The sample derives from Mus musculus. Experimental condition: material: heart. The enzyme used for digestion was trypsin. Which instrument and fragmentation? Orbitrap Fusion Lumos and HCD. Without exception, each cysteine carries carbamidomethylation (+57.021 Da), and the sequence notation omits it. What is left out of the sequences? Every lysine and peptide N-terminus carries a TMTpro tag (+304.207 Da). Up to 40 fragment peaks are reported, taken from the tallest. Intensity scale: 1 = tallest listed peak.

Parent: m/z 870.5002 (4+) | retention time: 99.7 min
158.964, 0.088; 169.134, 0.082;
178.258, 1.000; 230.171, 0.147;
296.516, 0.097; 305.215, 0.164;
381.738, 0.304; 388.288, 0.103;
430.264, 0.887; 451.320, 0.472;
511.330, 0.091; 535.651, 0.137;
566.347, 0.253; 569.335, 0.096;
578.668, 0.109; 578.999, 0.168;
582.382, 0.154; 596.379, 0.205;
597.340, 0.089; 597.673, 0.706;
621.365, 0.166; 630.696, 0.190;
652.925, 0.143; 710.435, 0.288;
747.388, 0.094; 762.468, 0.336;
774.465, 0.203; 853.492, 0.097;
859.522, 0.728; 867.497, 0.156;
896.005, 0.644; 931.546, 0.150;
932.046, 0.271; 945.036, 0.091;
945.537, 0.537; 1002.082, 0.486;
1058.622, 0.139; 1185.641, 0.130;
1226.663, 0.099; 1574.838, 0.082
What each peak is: {"y1 +K": 451.320, "y2 +D": 566.347, "y4 +PV": 762.468, "y4^2": 381.738, "y5 +P": 859.522, "y5^2": 430.264, "b3^2 +KFH": 511.330, "b5^2 +GI": 596.379, "b6^2 +L": 652.925, "b7^2 +D": 710.435, "b8^2 +Q": 774.465, "b9^3 +G": 535.651, "b10^2 +E": 867.497, "b10^3": 578.668, "b11^2 +G": 896.005, "b11^3": 597.673, "b12^2 +V": 945.537, "b12^3": 630.696, "b13^2 +L": 1002.082, "b14^2 +I": 1058.622, "intact tag": 305.215, "b10^3+i": 578.999}
Interpretation: KFHGILDQGEGVLIIFDEPPVDK
Certainty: almost certain, 99%
Mods: only the fixed ones; Molecular formula: C143[13C]21H259N31[15N]6O44; Precursor error: +0.7 ppm; Matched intensity: 71%; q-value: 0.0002; Protein: 26S proteasome non-ATPase regulatory subunit 11 (Psmd11, Q8BG32); Location: 373-395; Organism: Mus musculus; Measured neutral mass: 3477.972 Da